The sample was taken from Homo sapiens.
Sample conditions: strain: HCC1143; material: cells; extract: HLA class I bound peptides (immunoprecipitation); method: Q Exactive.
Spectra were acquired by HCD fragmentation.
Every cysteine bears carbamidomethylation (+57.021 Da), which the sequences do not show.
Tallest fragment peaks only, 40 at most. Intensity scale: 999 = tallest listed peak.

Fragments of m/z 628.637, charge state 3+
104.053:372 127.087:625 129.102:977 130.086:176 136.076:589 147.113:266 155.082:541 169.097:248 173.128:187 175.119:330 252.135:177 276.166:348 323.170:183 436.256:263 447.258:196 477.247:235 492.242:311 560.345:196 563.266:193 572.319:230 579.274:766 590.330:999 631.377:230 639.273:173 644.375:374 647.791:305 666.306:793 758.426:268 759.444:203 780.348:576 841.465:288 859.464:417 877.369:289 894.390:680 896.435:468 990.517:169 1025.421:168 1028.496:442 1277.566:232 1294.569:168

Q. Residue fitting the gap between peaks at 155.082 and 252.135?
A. The observed gap, 97.053, agrees with the residue mass of proline (P), 97.053.

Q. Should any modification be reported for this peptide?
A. No modification to report.

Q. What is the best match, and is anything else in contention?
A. GPPGPALPATMNNSSSETR
Estimated confidence: 99%
Next best: none found

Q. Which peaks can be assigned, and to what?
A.
| m/z | ion |
|---|---|
| 175.119 | y1 |
| 276.166 | y2 |
| 492.242 | y4 |
| 579.274 | y5 |
| 666.306 | y6 |
| 780.348 | y7 |
| 894.390 | y8 |
| 1025.421 | y9 |
| 1294.569 | y12 |
| 647.791 | y12++ |
| 155.082 | b2 |
| 252.135 | b3 |
| 477.247 | b6 |
| 590.330 | b7 |
| 758.426 | b9 |
| 859.464 | b10 |
| 990.517 | b11 |
| 877.369 | y8-NH3 |
| 639.273 | y12-NH3++ |
| 572.319 | b7-H2O |
| 841.465 | b10-H2O |
| 127.087 | a2 |
| 169.097 | int. PA |
| 323.170 | int. PGPA |
| 436.256 | int. PGPAL |
| 104.053 | M immonium |

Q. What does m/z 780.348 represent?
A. For m/z 780.348, the assignment is y7: the last 7 residues (NSSSETR), charge 1+.

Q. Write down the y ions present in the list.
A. y1, y2, y4, y5, y6, y7, y8, y9 and y12.

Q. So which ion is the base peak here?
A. The peak at m/z 590.330 is the ion b7, which here means the first 7 residues (GPPGPAL), charge 1+.